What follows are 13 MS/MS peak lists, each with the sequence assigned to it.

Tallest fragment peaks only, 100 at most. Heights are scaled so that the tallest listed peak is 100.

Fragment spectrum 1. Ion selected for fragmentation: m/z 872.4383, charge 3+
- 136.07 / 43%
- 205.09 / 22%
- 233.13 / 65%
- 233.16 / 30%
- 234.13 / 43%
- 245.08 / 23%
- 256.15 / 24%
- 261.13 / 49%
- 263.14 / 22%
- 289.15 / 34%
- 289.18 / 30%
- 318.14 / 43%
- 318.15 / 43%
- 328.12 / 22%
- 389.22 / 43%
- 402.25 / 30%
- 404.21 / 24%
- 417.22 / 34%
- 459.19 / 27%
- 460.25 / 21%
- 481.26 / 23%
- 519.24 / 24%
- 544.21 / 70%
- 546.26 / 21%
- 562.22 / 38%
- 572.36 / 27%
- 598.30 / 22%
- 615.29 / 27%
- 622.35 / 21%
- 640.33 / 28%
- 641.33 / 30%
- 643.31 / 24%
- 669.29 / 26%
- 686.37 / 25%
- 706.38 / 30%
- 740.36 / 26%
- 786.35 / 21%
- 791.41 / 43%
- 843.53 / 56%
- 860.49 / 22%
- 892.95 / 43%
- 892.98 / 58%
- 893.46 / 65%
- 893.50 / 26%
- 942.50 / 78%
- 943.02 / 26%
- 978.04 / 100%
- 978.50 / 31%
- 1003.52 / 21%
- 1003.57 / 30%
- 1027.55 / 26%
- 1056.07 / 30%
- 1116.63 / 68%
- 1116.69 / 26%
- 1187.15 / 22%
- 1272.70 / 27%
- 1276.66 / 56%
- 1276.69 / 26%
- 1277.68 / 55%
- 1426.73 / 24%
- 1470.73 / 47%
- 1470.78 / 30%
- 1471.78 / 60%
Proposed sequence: EDPYGVAVGGTVGHC[Carbamidomethyl]LC[Carbamidomethyl]TGLAVIGGR, probability 90%
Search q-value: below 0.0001; Organism: Homo sapiens; Measured neutral mass: 2614.293 Da
Matched peaks: y19^2 at 942.50, b5-18 at 544.21, y11 at 1116.63, y9 at 843.53, y12 at 1276.66, y14 at 1470.73, y18^2 at 892.95, b5 at 562.22, y4 at 402.25, y22^2 at 1056.07, y6 at 572.36, y21^2 at 1027.55, b2 at 245.08, y10 at 1003.52

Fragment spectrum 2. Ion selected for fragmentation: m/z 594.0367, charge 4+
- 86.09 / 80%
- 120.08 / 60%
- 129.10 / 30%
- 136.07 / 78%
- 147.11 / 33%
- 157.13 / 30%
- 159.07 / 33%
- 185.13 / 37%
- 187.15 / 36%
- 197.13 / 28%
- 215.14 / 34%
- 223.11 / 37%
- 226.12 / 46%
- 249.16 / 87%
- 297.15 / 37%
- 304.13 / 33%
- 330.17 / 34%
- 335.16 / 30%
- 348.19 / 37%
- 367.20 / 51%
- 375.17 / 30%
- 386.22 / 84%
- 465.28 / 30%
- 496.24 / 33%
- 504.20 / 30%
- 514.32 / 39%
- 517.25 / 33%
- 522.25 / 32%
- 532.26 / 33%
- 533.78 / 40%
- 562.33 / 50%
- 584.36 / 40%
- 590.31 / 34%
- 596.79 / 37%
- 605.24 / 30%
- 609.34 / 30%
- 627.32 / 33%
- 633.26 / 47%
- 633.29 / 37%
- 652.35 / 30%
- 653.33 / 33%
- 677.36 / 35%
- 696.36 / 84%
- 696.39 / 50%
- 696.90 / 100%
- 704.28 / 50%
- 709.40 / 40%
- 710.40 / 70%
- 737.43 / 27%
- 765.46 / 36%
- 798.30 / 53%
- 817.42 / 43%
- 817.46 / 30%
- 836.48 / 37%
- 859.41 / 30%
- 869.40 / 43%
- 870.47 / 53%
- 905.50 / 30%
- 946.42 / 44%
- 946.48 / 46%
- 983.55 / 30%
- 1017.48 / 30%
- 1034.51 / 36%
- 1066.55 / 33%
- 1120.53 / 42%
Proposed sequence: YLALESMC[Carbamidomethyl]TLASSEFSHEAVK, probability 90%
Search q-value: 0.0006; Measured neutral mass: 2372.118 Da
Matched peaks: a2 at 249.16, imm. Y at 136.07, imm. F at 120.08, y8 at 946.48, y7 at 817.42, y10 at 1120.53, b3 at 348.19, b6 at 677.36, y6-17 at 653.33, y9^2 at 517.25

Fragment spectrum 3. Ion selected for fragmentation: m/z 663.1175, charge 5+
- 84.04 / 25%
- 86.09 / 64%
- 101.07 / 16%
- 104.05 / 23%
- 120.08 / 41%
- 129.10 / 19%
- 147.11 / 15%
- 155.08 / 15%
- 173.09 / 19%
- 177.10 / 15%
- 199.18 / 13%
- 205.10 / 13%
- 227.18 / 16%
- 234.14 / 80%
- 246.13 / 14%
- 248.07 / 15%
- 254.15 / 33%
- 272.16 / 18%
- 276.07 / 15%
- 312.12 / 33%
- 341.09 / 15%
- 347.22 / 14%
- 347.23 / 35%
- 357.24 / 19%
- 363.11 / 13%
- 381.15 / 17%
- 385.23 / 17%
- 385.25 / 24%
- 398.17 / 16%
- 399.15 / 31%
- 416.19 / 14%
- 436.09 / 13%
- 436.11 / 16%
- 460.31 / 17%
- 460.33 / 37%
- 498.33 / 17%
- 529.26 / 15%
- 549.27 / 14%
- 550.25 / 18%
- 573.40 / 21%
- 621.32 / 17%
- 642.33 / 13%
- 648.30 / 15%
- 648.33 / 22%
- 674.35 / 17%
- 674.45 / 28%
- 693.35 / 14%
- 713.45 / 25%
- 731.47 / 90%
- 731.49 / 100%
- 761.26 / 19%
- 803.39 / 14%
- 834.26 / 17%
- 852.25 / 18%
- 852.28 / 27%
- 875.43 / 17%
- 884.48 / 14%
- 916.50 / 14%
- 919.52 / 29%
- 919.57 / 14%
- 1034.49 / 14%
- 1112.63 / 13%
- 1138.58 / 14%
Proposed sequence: EAESC[Carbamidomethyl]DC[Carbamidomethyl]LQGFQLTHSLGGGTGSGMGTLLISK, probability 85% / EAESC[Carbamidomethyl]DC[Carbamidomethyl]LQGFQLTHSLGGGTGSGMGTLLLSK, probability 5%
These differ only by I and L, which have the same mass.
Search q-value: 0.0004; Measured neutral mass: 3310.551 Da
Matched peaks (top candidate): y7 at 731.47, y2 at 234.14, imm. L/I at 86.09, imm. F at 120.08, y3 at 347.23, b3-18 at 312.12, internal GTL-18 at 254.15, b4-18 at 399.15, y9 at 919.52, y6 at 674.45, y7-18 at 713.45, y5 at 573.40, a2 at 173.09, internal GTL at 272.16, b7 at 852.25, y4 at 460.31, y1 at 147.11

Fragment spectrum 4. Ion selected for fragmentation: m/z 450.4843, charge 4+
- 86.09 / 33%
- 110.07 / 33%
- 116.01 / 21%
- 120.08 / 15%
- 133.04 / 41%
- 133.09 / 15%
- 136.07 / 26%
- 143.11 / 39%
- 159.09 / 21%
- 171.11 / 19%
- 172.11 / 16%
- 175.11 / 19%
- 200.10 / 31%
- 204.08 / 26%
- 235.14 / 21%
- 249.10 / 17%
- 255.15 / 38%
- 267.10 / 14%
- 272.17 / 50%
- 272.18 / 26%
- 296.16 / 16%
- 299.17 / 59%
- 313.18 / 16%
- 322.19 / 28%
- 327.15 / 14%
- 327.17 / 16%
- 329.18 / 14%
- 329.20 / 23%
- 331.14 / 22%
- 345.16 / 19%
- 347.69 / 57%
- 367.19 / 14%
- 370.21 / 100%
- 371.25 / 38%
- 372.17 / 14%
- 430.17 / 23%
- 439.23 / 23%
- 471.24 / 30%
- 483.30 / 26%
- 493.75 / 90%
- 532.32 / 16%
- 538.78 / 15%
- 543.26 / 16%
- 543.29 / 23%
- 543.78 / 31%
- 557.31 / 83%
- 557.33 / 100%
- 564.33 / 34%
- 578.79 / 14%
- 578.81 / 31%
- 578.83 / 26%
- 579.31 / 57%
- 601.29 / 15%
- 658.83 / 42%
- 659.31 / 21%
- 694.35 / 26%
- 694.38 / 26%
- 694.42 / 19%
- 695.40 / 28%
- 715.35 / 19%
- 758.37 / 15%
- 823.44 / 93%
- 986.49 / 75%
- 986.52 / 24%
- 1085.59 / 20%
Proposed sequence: AVQALC[Carbamidomethyl]AVYEHWVPR, probability 99%
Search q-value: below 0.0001; Organism: Homo sapiens; Measured neutral mass: 1797.908 Da
Matched peaks: b4 at 370.21, y7^2 at 493.75, y4 at 557.31, y7 at 986.49, b3 at 299.17, y5^2 at 347.69, y2-17 at 255.15, imm. Y at 136.07, y5 at 694.38, b5 at 483.30, internal YEH at 430.17, imm. W at 159.09, y11^2 at 715.35, y9^2 at 578.79

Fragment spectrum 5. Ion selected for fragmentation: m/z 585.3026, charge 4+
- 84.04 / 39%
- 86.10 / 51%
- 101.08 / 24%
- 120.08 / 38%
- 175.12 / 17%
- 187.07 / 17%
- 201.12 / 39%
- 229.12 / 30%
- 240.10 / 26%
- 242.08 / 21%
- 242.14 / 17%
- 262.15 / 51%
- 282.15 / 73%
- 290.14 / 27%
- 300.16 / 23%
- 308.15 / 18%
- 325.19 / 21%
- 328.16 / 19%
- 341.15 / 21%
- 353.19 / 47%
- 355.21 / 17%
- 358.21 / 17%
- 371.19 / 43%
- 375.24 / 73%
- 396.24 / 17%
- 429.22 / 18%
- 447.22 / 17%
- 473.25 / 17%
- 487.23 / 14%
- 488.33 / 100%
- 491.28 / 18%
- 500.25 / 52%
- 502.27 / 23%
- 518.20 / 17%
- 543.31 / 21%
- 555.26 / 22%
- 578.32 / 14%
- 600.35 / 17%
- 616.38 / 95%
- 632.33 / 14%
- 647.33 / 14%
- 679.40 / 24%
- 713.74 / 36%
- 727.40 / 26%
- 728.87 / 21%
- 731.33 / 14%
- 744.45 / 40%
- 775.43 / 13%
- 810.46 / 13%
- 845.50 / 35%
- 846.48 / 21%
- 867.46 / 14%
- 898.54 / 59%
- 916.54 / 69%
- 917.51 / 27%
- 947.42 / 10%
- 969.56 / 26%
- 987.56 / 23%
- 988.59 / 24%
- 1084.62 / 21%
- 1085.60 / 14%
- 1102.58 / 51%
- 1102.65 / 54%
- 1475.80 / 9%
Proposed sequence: EVAAFAQFGSDLDAATQQLLSR, probability 90%
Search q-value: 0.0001; Organism: Homo sapiens; Measured neutral mass: 2337.181 Da
Matched peaks: y4 at 488.33, y5 at 616.38, y3 at 375.24, b3-18 at 282.15, y8 at 916.54, y8-18 at 898.54, b5-18 at 500.25, imm. L/I at 86.10, y2 at 262.15, y10 at 1102.58, b4-18 at 353.19, b4 at 371.19, y6 at 744.45, a2 at 201.12, imm. F at 120.08, y7 at 845.50, b2 at 229.12, y6-17 at 727.40, y9-18 at 969.56, b3 at 300.16, y9 at 987.56, y14-18^2 at 728.87, y3-17 at 358.21

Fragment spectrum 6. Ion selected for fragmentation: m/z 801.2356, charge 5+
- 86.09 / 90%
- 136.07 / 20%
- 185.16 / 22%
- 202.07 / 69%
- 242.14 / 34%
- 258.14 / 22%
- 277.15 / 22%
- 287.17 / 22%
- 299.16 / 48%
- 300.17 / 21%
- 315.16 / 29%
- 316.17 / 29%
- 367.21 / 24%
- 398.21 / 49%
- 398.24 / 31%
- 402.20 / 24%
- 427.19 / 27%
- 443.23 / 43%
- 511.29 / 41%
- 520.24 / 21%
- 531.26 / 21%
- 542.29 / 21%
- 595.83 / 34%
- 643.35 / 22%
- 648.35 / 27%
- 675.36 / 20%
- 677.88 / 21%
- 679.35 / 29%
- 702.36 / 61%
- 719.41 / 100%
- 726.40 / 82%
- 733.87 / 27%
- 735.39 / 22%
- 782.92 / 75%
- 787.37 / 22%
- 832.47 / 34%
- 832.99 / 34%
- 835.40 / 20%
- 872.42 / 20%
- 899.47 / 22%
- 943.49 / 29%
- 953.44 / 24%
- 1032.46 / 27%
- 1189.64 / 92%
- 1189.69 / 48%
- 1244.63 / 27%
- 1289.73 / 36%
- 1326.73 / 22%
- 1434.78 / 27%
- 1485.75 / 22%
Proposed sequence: SNLQVSNEPGNRYNLQLINALVLYVGTQAIAHIHNK, probability 90%
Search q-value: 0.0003; Organism: Homo sapiens; Measured neutral mass: 4001.142 Da
Matched peaks: y11 at 1189.64, y13^2 at 726.40, y14^2 at 782.92, y6-17 at 702.36, b4 at 443.23, y7 at 832.47, internal NALV at 398.24, y5-17^2 at 316.17, b3 at 315.16, y5 at 648.35, a3 at 287.17, b14^2 at 787.37, b5 at 542.29, b15-17^2 at 835.40, b8 at 872.42

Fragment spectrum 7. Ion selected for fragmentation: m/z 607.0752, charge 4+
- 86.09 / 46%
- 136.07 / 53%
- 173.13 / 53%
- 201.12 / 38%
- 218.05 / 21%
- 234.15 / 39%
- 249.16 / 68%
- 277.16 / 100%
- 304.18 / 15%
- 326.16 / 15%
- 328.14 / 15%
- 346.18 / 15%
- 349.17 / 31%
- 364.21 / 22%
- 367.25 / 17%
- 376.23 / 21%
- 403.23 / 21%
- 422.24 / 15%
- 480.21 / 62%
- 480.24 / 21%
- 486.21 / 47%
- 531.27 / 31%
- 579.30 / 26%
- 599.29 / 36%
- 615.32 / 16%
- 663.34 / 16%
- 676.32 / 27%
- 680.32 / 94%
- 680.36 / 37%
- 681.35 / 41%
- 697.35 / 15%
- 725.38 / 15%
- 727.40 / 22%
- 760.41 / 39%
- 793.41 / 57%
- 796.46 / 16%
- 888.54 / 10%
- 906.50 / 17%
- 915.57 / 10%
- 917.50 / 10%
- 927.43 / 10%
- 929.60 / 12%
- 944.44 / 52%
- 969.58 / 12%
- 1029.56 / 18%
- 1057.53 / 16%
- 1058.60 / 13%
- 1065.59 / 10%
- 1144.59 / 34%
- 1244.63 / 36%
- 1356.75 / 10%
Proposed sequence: YLVSLGC[Carbamidomethyl]IKPLC[Carbamidomethyl]DLLTVMDSK, probability 90%
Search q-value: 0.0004; Organism: Homo sapiens; Measured neutral mass: 2424.272 Da
Matched peaks: b2 at 277.16, y6 at 680.32, a2 at 249.16, y4 at 480.21, y7 at 793.41, imm. Y at 136.07, imm. L/I at 86.09, y2 at 234.15, y3 at 349.17, y8 at 906.50

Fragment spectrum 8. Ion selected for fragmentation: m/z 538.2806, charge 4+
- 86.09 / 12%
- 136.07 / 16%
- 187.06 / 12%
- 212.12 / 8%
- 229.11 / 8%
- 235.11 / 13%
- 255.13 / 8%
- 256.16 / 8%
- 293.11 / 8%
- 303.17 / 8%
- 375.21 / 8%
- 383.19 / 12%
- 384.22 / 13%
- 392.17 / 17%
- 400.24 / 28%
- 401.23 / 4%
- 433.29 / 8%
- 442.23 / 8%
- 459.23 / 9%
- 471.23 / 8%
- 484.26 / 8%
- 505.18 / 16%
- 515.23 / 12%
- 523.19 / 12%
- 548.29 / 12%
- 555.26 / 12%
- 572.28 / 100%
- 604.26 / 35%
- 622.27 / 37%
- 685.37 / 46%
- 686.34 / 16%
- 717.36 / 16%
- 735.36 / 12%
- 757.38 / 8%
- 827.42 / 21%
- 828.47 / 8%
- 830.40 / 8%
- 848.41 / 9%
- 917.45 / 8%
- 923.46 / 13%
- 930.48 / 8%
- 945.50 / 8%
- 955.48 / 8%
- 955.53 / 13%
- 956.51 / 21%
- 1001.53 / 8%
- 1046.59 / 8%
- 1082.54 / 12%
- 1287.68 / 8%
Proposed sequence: ETYEVLLSFIQAALGDQPR, probability 90%
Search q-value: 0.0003; Organism: Homo sapiens; Measured neutral mass: 2149.093 Da
Matched peaks: y5 at 572.28, y6 at 685.37, b5 at 622.27, b5-18 at 604.26, y3 at 400.24, b6-18 at 717.36, internal SF at 235.11, b4 at 523.19, imm. L/I at 86.09, b6 at 735.36, b9 at 1082.54, b8-18 at 917.45, y9 at 955.48

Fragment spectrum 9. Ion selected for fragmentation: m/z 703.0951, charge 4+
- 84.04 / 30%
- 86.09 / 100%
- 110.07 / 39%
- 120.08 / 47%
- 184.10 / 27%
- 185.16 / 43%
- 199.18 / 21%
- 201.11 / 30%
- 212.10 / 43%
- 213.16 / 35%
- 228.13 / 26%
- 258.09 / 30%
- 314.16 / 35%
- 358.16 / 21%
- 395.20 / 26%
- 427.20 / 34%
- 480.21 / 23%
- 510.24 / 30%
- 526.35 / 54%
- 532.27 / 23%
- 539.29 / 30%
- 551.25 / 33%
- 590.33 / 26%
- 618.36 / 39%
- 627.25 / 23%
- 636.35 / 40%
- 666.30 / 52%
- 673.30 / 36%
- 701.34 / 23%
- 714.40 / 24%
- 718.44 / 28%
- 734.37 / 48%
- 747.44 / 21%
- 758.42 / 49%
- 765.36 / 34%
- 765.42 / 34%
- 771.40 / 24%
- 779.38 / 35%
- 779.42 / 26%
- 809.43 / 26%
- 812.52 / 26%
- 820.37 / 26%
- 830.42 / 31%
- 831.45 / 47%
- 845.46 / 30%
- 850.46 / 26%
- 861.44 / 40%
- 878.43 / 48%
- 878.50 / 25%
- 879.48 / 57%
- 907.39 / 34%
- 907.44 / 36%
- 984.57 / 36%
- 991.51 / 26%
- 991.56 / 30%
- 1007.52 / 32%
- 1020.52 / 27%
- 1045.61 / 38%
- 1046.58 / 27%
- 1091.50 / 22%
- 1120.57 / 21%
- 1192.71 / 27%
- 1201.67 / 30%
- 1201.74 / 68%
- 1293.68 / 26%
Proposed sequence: AVSTGVQAGIPMPC[Carbamidomethyl]FTTALSFYDGYR, probability 90%
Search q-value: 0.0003; Organism: Homo sapiens; Measured neutral mass: 2808.351 Da
Matched peaks: y5 at 673.30, y7 at 907.39, y4 at 510.24, y3 at 395.20, y6 at 820.37, b9 at 771.40, y9 at 1091.50

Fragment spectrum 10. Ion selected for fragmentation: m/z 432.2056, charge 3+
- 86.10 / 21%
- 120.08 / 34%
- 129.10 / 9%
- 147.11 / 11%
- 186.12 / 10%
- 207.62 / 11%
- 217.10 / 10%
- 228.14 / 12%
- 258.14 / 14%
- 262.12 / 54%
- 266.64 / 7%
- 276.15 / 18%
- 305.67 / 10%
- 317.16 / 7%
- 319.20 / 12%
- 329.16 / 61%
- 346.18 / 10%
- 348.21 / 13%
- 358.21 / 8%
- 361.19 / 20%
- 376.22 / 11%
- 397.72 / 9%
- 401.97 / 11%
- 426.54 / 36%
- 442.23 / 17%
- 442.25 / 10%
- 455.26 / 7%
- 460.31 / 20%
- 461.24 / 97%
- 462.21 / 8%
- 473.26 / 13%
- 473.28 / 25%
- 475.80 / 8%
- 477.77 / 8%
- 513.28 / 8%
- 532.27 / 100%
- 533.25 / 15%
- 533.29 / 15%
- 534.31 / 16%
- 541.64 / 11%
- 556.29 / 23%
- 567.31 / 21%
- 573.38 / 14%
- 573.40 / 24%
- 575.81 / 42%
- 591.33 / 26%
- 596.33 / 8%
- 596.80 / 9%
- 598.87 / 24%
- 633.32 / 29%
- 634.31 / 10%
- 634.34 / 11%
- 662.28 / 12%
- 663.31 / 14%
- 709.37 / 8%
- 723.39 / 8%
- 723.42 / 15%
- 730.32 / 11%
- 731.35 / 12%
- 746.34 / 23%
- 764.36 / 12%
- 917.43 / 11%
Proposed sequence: FNVWDTAGQEK, probability 99%
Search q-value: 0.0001; Organism: Homo sapiens; Measured neutral mass: 1293.595 Da
Matched peaks: y5 at 532.27, y4 at 461.24, b2 at 262.12, parent-17^3 at 426.54, imm. F at 120.08, y6 at 633.32, b3 at 361.19, y2 at 276.15, y2-18 at 258.14, b5 at 662.28, y1 at 147.11, y1-18 at 129.10, y6^2 at 317.16, y5^2 at 266.64

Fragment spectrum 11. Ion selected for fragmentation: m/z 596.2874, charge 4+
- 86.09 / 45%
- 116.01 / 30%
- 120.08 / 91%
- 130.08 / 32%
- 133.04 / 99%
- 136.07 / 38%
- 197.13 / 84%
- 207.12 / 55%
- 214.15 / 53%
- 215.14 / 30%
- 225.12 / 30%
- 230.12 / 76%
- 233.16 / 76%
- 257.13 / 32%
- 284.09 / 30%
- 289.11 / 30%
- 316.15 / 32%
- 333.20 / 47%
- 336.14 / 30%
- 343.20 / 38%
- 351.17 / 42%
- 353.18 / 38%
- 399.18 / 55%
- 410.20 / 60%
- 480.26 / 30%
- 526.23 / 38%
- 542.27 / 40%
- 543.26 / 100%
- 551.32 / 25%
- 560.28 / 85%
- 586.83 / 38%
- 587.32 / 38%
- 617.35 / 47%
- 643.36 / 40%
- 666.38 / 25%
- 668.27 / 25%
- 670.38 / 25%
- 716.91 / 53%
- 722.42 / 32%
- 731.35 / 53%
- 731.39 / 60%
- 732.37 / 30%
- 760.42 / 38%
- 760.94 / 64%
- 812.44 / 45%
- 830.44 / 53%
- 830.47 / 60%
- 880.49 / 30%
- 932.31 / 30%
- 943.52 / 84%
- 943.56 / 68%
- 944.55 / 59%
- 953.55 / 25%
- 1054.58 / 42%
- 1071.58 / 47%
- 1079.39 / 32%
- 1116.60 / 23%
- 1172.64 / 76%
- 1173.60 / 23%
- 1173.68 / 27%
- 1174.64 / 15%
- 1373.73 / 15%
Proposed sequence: QLEGDC[Carbamidomethyl]C[Carbamidomethyl]SFITQLVNHFWK, probability 99%
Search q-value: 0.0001; Organism: Homo sapiens; Measured neutral mass: 2381.120 Da
Matched peaks: b5 at 543.26, imm. F at 120.08, y7 at 943.52, y9 at 1172.64, b4-18 at 410.20, internal NHF at 399.18, y11^2 at 716.91, y6 at 830.44, y8 at 1071.58, y2 at 333.20, imm. L/I at 86.09, y10^2 at 643.36, a3 at 343.20, b3-18 at 353.18, y12^2 at 760.42, b9-18 at 1079.39, y3 at 480.26, b2-17 at 225.12

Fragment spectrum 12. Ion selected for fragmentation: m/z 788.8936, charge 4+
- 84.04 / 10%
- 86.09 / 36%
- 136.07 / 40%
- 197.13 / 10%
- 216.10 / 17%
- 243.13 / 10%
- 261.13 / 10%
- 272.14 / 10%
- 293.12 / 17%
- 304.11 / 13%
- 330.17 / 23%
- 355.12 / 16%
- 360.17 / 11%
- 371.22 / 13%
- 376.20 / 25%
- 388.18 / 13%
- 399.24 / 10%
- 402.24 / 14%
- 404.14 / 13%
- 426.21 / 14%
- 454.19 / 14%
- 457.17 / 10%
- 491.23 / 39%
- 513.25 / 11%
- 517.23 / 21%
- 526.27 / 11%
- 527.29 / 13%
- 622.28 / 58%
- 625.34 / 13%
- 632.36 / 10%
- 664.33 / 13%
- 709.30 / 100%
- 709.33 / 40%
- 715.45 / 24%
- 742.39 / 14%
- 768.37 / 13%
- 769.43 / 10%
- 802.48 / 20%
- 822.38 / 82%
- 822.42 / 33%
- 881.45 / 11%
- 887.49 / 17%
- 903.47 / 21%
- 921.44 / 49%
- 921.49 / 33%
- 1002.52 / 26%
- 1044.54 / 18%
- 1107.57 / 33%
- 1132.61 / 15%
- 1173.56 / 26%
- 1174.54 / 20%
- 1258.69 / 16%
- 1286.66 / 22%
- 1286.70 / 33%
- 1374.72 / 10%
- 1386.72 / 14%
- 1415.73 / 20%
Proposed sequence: [Gln->pyro-Glu]-QLYEEEIRELQSQISDTSVVLSMDNSR, probability 90%
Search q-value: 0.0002; Organism: Homo sapiens; Measured neutral mass: 3151.545 Da
Matched peaks: y6 at 709.30, y7 at 822.38, y8 at 921.44, y4 at 491.23, imm. L/I at 86.09, y10 at 1107.57, y9-18 at 1002.52, b9 at 1173.56, y3 at 376.20, b10 at 1286.66, b4 at 517.23, internal SDT at 304.11, b3 at 388.18, a2 at 197.13, a1 at 84.04

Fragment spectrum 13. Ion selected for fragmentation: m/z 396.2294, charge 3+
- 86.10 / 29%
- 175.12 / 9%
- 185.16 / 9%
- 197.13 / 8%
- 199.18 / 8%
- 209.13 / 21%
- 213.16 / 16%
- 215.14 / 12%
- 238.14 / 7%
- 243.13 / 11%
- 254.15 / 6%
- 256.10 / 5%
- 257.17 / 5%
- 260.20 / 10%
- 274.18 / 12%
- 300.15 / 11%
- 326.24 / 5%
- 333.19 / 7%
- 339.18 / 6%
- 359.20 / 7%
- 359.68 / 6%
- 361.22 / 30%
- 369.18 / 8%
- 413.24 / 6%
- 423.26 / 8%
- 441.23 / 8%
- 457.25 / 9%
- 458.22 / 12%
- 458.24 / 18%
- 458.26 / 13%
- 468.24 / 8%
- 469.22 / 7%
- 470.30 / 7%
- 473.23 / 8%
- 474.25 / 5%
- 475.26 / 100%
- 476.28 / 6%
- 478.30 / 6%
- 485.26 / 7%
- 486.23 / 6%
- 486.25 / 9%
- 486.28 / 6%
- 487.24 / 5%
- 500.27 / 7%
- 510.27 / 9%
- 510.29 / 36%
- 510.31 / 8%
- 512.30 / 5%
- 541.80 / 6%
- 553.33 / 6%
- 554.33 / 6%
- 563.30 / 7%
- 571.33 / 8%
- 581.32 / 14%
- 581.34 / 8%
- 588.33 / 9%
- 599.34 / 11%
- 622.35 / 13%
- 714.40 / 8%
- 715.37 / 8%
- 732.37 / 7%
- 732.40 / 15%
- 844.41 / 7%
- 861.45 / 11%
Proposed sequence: VLIEGSINSVR, probability 99%
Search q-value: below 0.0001; Organism: Homo sapiens; Measured neutral mass: 1185.666 Da
Matched peaks: y4 at 475.26, y3 at 361.22, imm. L/I at 86.10, y4-17 at 458.24, b2 at 213.16, y7 at 732.40, y2 at 274.18, y8 at 861.45, b6 at 599.34, internal IE at 243.13, y4-18 at 457.25, y1 at 175.12, a2 at 185.16, y7-18 at 714.40, y5-17 at 571.33, y7-17 at 715.37, y4^2 at 238.14, y8-17 at 844.41, internal LIEG at 413.24, y2-17 at 257.17, b3 at 326.24, b5 at 512.30

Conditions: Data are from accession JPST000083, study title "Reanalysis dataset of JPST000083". Sample: Homo sapiens. Deep proteome profiling of a human induced pluripotent stem cell line by single-shot LC-MS/MS on a two-meter monolithic silica C18 capillary column without prefractionation. there are no experimental groups. The proteins were cleaved with trypsin. The measurements were made on TripleTOF 5600.